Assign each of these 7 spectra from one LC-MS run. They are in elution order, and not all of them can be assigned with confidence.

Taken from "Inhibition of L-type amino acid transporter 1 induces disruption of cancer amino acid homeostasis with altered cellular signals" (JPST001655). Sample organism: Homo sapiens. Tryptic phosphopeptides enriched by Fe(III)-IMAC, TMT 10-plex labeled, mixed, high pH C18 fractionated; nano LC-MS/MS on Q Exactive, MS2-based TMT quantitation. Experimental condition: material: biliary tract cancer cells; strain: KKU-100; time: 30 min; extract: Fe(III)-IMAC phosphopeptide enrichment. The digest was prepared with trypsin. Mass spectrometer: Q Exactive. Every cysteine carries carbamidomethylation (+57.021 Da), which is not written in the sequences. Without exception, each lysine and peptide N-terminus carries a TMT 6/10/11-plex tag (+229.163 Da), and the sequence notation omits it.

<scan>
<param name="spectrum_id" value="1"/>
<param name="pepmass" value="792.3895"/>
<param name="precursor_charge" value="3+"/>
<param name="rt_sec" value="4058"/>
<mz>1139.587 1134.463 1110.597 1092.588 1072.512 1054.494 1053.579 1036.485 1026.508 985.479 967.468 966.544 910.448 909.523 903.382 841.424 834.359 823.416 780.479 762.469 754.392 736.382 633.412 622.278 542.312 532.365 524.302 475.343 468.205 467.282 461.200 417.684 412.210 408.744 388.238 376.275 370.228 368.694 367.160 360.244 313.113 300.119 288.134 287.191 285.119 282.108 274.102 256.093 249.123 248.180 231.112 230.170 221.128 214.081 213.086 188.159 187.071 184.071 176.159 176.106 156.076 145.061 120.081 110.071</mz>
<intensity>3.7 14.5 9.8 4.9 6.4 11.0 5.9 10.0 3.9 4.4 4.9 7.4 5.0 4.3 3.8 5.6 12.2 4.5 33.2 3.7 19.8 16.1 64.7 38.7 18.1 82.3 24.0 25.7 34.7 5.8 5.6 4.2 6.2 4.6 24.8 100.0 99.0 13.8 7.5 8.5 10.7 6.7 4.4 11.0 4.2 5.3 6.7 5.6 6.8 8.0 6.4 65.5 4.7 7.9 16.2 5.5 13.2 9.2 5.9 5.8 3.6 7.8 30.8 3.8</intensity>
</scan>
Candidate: GT[Phospho]PGPDSSGSLGSGEFTGVK
P(correct): 0.99
Not ruled out: none found
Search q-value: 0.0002
Explained peaks:
- 120.081: imm F
- 145.061: int. SG
- 187.071: int. GE
- 213.086: int. PD
- 221.128: int. FT-CO
- 230.170: tag ion
- 231.112: int. FT-H2O
- 249.123: int. FT
- 256.093: int. SGE-H2O
- 274.102: int. SGE
- 282.108: int. PDS-H2O
- 287.191: b1
- 300.119: int. PDS
- 367.160: int. PGPD
- 370.228: b2-H3PO4
- 376.275: y1
- 467.282: b3-H3PO4
- 468.205: b2
- 475.343: y2
- 524.302: b4-H3PO4
- 532.365: y3
- 622.278: b4
- 633.412: y4
- 736.382: b6-H3PO4
- 762.469: y5-H2O
- 780.479: y5
- 823.416: b7-H3PO4
- 834.359: b6
- 903.382: b7-H2O
- 909.523: y6
- 910.448: b8-H3PO4
- 966.544: y7
- 967.468: b9-H3PO4
- 1053.579: y8
- 1054.494: b10-H3PO4
- 1092.588: y9-H2O
- 1110.597: y9
- 1134.463: b10-H2O

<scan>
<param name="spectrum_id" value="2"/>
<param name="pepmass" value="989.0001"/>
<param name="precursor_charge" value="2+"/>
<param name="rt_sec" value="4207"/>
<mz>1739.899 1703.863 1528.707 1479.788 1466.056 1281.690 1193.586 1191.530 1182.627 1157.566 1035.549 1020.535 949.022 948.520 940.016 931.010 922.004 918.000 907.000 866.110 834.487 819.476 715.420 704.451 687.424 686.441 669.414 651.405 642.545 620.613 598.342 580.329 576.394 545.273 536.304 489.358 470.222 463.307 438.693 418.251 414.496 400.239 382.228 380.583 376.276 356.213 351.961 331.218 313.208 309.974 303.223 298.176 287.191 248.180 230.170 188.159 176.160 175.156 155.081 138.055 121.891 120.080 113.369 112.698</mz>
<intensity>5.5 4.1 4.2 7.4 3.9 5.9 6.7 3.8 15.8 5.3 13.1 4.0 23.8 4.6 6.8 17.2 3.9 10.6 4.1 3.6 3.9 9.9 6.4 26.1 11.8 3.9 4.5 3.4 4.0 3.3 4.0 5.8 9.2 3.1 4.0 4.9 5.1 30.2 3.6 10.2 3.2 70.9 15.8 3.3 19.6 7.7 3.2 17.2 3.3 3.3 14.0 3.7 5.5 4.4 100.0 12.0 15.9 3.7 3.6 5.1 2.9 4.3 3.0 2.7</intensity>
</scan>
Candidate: TS[Phospho]PTVFSEDQLSK
P(correct): 0.80
Not ruled out: TSPT[Phospho]VFSEDQLSK (prob. 0.20)
Positional isomers that this scan does not fully resolve.
Explained peaks for the first candidate:
- 120.080: imm F
- 230.170: tag ion
- 298.176: int. PTV
- 303.223: a1
- 331.218: b1
- 376.276: y1
- 400.239: b2-H3PO4
- 463.307: y2
- 470.222: a2
- 576.394: y3
- 598.342: b4-H3PO4
- 686.441: y4-H2O
- 687.424: y4-NH3
- 704.451: y4
- 819.476: y5
- 940.016: precursor-H3PO4²⁺
- 948.520: y6
- 1035.549: y7
- 1182.627: y8
- 1281.690: y9
- 1479.788: y11

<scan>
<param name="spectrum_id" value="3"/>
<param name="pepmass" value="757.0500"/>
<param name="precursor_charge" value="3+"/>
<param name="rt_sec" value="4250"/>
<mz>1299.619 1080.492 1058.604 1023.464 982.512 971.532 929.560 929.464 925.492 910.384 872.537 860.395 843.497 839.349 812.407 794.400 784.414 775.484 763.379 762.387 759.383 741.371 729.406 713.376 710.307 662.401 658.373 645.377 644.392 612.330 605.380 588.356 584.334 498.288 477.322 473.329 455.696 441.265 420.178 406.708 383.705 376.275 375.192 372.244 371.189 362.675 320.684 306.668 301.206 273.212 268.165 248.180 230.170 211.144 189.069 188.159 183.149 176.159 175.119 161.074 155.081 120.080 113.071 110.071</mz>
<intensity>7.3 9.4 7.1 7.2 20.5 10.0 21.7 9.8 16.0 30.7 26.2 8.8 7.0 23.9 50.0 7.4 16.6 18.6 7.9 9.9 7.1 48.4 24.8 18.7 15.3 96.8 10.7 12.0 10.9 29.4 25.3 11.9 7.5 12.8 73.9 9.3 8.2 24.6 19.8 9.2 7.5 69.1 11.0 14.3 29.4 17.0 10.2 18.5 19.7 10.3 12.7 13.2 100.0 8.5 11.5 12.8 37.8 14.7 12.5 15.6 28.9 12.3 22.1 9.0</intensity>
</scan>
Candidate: AAS[Phospho]GNEALGMEGPLGQTK
P(correct): 0.99
Not ruled out: none found
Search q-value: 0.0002
Explained peaks:
- 155.081: int. GP
- 161.074: int. GM-CO
- 183.149: int. PL-CO
- 189.069: int. GM
- 211.144: int. PL
- 230.170: tag ion
- 268.165: int. GPL
- 273.212: a1
- 301.206: b1
- 371.189: int. EALG
- 372.244: b2
- 376.275: y1
- 441.265: b3-H3PO4
- 477.322: y2
- 498.288: b4-H3PO4
- 588.356: y3-NH3
- 605.380: y3
- 612.330: b5-H3PO4
- 644.392: y4-H2O
- 645.377: y4-NH3
- 662.401: y4
- 710.307: b5
- 741.371: b6-H3PO4
- 775.484: y5
- 812.407: b7-H3PO4
- 839.349: b6
- 872.537: y6
- 910.384: b7
- 925.492: b8-H3PO4
- 929.560: y7
- 982.512: b9-H3PO4
- 1023.464: b8
- 1058.604: y8
- 1080.492: b9
- 1299.619: b12-H3PO4

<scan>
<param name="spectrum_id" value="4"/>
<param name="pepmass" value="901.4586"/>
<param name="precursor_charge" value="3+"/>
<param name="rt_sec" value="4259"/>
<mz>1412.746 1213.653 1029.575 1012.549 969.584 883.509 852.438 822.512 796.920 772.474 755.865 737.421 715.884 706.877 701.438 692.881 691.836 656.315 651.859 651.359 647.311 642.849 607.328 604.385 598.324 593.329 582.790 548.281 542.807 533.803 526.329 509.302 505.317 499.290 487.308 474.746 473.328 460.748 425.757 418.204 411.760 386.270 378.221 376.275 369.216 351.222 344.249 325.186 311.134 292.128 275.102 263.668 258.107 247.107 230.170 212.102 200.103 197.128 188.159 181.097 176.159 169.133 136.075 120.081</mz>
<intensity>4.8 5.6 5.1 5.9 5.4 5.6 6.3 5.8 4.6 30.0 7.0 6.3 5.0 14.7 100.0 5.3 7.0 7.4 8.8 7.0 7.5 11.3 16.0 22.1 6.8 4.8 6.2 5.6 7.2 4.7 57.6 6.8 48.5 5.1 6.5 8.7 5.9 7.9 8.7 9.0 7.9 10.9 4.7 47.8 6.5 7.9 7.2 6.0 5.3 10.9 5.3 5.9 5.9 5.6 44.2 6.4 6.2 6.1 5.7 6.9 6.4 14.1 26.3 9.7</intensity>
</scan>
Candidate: RAS[Phospho]PNLFSEAQYQEAPVEK
P(correct): 0.99
Not ruled out: none found
Explained peaks:
- 120.081: imm F
- 136.075: imm Y
- 169.133: int. PV-CO
- 197.128: int. PV
- 200.103: int. AQ
- 212.102: int. PN
- 230.170: tag ion
- 258.107: int. QE
- 263.668: b3-H3PO4²⁺
- 292.128: int. QY
- 325.186: int. PNL
- 351.222: y4²⁺
- 369.216: b5-H3PO4²⁺
- 376.275: y1
- 386.270: b1
- 418.204: b5²⁺
- 425.757: b6-H3PO4²⁺
- 474.746: b6²⁺
- 487.308: y2-H2O
- 499.290: b7-H3PO4²⁺
- 505.317: y2
- 526.329: b3-H3PO4
- 542.807: b8-H3PO4²⁺
- 548.281: b7²⁺
- 582.790: b8-H2O²⁺
- 604.385: y3
- 607.328: b9-H3PO4²⁺
- 642.849: b10-H3PO4²⁺
- 647.311: b9-H2O²⁺
- 656.315: b9²⁺
- 691.836: b10²⁺
- 701.438: y4
- 706.877: b11-H3PO4²⁺
- 737.421: b5-H3PO4
- 755.865: b11²⁺
- 772.474: y5
- 852.438: b13-H3PO4²⁺
- 883.509: y6-H2O
- 1012.549: y7-NH3
- 1029.575: y7
- 1213.653: b9-H3PO4
- 1412.746: b11-H3PO4

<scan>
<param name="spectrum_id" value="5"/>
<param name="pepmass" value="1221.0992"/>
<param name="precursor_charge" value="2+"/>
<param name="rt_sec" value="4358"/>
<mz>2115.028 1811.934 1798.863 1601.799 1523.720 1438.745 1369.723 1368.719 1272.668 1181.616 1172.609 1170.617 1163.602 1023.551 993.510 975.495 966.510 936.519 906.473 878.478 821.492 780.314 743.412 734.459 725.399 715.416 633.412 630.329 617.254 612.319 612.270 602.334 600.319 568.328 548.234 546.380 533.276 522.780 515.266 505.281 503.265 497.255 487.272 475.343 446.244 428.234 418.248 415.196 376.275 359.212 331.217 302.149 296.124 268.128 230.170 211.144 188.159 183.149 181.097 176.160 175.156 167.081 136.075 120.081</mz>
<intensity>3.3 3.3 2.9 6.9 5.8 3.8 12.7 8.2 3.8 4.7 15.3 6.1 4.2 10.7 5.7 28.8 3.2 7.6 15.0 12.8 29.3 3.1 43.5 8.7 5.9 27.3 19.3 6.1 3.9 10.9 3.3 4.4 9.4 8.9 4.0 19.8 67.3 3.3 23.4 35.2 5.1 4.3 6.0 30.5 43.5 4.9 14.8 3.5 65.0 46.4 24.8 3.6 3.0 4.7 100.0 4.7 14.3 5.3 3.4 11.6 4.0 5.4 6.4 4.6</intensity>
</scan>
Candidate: ESSPLYS[Phospho]PTFSDSTSAVK
P(correct): 0.85
Not ruled out: ESSPLYSPT[Phospho]FSDSTSAVK (prob. 0.15)
Positional isomers that this scan does not fully resolve.
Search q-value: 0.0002
Explained peaks for the first candidate:
- 120.081: imm F
- 136.075: imm Y
- 183.149: int. PL-CO
- 211.144: int. PL
- 230.170: tag ion
- 331.217: a1
- 359.212: b1
- 376.275: y1
- 418.248: a2
- 428.234: b2-H2O
- 446.244: b2
- 475.343: y2
- 505.281: a3
- 515.266: b3-H2O
- 533.276: b3
- 546.380: y3
- 548.234: int. PTFSD
- 602.334: a4
- 612.319: b4-H2O
- 630.329: b4
- 633.412: y4
- 715.416: a5
- 725.399: b5-H2O
- 734.459: y5
- 743.412: b5
- 821.492: y6
- 878.478: a6
- 906.473: b6
- 936.519: y7
- 975.495: b7-H3PO4
- 1023.551: y8
- 1170.617: y9
- 1368.719: y11
- 1369.723: y11 M+1

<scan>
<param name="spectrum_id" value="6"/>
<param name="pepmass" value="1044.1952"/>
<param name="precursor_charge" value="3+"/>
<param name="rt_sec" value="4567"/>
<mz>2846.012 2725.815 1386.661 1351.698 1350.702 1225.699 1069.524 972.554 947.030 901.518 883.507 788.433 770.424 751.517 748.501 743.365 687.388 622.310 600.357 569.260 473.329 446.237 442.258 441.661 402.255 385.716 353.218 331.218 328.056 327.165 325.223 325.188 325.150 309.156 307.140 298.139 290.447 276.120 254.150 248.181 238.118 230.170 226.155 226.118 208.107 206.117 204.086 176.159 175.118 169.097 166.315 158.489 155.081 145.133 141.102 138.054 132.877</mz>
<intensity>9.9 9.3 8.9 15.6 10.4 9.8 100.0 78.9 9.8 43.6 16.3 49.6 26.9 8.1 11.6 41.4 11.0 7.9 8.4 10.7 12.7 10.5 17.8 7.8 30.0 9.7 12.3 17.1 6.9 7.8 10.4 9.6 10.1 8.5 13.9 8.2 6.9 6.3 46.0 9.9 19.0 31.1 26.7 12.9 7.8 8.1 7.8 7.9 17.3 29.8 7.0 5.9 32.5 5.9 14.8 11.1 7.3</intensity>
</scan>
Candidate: TAPTSTIAPGVVMASS[Phospho]PALPTQPAEEAAR
P(correct): 0.70
Not ruled out: TAPTSTIAPGVVMAS[Phospho]SPALPTQPAEEAAR (prob. 0.20)
Positional isomers that this scan does not fully resolve.
Explained peaks for the first candidate:
- 141.102: int. AP-CO
- 155.081: int. PG
- 169.097: int. AP
- 175.118: y1
- 226.118: int. QP
- 230.170: tag ion
- 254.150: int. PGV
- 298.139: int. PAE
- 309.156: int. PTQ-H2O
- 325.188: int. APGV
- 327.165: int. PTQ
- 331.218: b1
- 353.218: int. PGVV
- 402.255: b2
- 446.237: y4
- 569.260: int. PAEEAA
- 600.357: b4
- 687.388: b5
- 743.365: y7
- 770.424: b6-H2O
- 788.433: b6
- 883.507: b7-H2O
- 901.518: b7
- 972.554: b8
- 1069.524: y10
- 1225.699: b11
- 1350.702: y13
- 1351.698: y28-H3PO4²⁺

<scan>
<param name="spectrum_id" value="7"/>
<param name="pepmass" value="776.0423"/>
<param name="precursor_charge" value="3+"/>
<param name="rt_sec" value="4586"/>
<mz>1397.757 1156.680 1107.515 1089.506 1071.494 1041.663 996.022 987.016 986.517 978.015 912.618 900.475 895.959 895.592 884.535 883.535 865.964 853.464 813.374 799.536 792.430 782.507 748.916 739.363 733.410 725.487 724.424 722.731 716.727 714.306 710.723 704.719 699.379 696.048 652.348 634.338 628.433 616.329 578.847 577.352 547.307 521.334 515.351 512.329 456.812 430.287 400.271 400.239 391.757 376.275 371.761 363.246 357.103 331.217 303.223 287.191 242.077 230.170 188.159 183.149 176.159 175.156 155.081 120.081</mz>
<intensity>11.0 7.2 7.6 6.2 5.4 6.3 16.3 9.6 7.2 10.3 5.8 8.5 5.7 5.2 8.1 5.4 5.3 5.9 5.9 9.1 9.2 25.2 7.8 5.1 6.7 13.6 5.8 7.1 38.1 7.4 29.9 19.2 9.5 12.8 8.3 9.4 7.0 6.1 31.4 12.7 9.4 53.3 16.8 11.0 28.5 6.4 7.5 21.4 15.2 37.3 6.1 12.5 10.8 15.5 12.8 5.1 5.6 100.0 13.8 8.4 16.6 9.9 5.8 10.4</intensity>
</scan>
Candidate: TS[Phospho]FSVGS[Phospho]DDELGPIRK
P(correct): 0.98
Not ruled out: none found
Explained peaks:
- 120.081: imm F
- 155.081: int. GP
- 230.170: tag ion
- 303.223: a1
- 331.217: b1
- 363.246: y4-NH3²⁺
- 371.761: y4²⁺
- 376.275: y1
- 391.757: y5-NH3²⁺
- 400.239: b2-H3PO4
- 400.271: y5²⁺
- 456.812: y6²⁺
- 512.329: y7-H2O²⁺
- 515.351: y2-NH3
- 521.334: y7²⁺
- 547.307: b3-H3PO4
- 578.847: y8²⁺
- 628.433: y3-NH3
- 634.338: b4-H3PO4
- 699.379: y11-H3PO4²⁺
- 714.306: b4-H2O
- 725.487: y4-NH3
- 733.410: b5-H3PO4
- 739.363: y11-H2O²⁺
- 748.916: y12-H3PO4²⁺
- 782.507: y5-NH3
- 792.430: y13-H3PO4²⁺
- 799.536: y5
- 813.374: b5-H2O
- 865.964: y14-H3PO4²⁺
- 895.592: y6-NH3
- 912.618: y6
- 1041.663: y7
- 1156.680: y8
- 1397.757: y11-H3PO4